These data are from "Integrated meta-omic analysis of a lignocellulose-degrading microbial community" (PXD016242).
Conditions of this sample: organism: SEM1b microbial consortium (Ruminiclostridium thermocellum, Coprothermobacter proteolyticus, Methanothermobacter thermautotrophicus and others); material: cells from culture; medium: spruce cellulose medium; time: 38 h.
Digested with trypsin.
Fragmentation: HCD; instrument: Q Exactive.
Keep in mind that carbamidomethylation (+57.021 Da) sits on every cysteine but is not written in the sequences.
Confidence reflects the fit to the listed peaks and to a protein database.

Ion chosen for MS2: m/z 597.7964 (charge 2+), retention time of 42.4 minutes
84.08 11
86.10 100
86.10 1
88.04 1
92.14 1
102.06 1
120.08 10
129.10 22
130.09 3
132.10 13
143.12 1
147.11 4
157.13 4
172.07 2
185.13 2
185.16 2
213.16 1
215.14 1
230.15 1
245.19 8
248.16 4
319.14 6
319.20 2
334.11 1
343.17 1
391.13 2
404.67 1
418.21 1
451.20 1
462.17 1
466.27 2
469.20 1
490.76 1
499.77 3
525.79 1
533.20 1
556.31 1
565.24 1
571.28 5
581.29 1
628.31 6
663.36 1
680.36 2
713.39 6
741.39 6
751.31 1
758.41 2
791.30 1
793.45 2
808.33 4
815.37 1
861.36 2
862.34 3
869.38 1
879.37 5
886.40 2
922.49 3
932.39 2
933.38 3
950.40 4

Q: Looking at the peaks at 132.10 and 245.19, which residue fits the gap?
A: The observed gap, 113.09, agrees with the residue mass of leucine or isoleucine (L/I), 113.08.

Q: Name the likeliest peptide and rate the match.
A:
- NGFVM(+15.99)GEGAAIL - 0.99

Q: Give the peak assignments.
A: immonium L/I = 86.10, immonium E = 102.06, immonium F = 120.08, y1 = 132.10, internal AI-28 = 157.13, b2 = 172.07, internal AI = 185.13, y2 = 245.19, b3 = 319.14, internal M(+15.99)GE = 334.11, internal M(+15.99)GEG = 391.13, b4 = 418.21, internal GFVM(+15.99) = 451.20, b5 = 565.24, b7 = 751.31, b8-17 = 791.30, b8 = 808.33, b9-64 = 815.37, b9-18 = 861.36, b9-17 = 862.34, b9 = 879.37, b10-64 = 886.40, b10-18 = 932.39, b10-17 = 933.38, b10 = 950.40

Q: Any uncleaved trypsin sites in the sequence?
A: None were missed.